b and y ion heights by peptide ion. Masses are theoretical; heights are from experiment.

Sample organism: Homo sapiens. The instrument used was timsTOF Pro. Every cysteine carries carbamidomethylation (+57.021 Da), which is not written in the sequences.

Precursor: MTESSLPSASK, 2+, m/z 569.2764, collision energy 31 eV
(233.095 | 16) <b2>
(234.145 | 9) <y2>
(305.182 | 12) <y3>
(362.138 | 25) <b3>
(392.214 | 11) <y4>
(449.170 | 7) <b4>
(489.267 | 83) <y5>
(536.202 | 5) <b5>
(602.351 | 25) <y6>
(649.286 | 5) <b6>
(689.383 | 39) <y7>
(776.415 | 100) <y8>
(905.457 | 64) <y9>
(991.440 | 6) <b10>
(1006.505 | 44) <y10>

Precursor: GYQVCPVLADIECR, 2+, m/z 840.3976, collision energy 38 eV
(349.151 | 23) <b3>
(448.219 | 72) <b4>
(608.250 | 92) <b5>
(692.303 | 49) <y5>
(763.340 | 100) <y6>
(876.424 | 56) <y7>
(988.492 | 66) <b9>
(1072.546 | 64) <y9>
(1232.576 | 91) <y10>
(1331.645 | 50) <y11>

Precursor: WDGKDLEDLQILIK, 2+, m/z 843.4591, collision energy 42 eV
(260.197 | 59) <y2>
(373.281 | 61) <y3>
(486.365 | 24) <y4>
(487.230 | 36) <b4>
(602.257 | 100) <b5>
(614.424 | 48) <y5>
(715.341 | 27) <b6>
(727.508 | 44) <y6>
(842.535 | 47) <y7>
(844.384 | 17) <b7>
(959.411 | 22) <b8>
(971.577 | 6) <y8>
(1072.495 | 21) <b9>
(1084.661 | 41) <y9>
(1199.688 | 58) <y10>
(1200.553 | 45) <b10>
(1313.637 | 22) <b11>
(1384.805 | 32) <y12>
(1426.721 | 13) <b12>
(1499.832 | 25) <y13>

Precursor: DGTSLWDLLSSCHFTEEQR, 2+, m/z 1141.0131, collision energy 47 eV
(474.219 | 55) <b5>
(561.263 | 59) <y4>
(660.299 | 35) <b6>
(662.310 | 74) <y5>
(775.326 | 41) <b7>
(809.379 | 71) <y6>
(888.410 | 17) <b8>
(946.438 | 100) <y7>
(1106.468 | 9) <y8>
(1280.532 | 50) <y10>
(1393.616 | 72) <y11>
(1619.716 | 32) <b14>